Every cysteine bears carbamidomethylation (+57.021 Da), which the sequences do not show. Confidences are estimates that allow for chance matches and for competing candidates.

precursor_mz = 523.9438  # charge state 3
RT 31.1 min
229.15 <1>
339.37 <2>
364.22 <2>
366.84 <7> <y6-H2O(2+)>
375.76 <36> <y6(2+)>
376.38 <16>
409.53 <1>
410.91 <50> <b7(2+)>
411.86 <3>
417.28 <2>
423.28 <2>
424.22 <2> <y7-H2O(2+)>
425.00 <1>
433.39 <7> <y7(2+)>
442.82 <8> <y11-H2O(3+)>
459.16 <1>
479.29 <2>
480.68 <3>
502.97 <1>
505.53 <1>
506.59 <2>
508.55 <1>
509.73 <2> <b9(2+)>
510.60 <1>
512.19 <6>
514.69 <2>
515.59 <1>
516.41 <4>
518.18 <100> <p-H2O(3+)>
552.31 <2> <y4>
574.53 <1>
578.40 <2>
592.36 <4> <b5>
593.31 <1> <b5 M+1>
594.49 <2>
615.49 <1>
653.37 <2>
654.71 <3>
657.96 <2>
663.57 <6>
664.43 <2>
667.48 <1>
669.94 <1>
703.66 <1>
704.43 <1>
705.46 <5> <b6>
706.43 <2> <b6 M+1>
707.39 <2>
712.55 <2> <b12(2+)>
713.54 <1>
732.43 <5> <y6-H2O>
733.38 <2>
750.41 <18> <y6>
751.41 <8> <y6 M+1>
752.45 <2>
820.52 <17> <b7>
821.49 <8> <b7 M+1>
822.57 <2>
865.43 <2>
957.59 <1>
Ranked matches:
- IIHIDIDPTEFEK (prob. 99%)
Modified residues: none
Chemical formula: C72H112N16O23
Monoisotopic mass: 1568.8086 Da
Observed mass: 1568.810 Da
Residues the ladder does not order: I1-D5, P8-T9, E10-E12

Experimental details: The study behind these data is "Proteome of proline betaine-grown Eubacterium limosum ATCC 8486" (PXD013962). In terms of species, the sample is from Eubacterium limosum. Sample details: strain: ATCC 8486; material: cells; medium: defined medium with 50 mM proline betaine; treatment: growth substrate proline betaine. Protease used: trypsin. Acquisition instrument: Orbitrap Fusion. Low-resolution MS/MS; allow 0.5 m/z on fragment masses.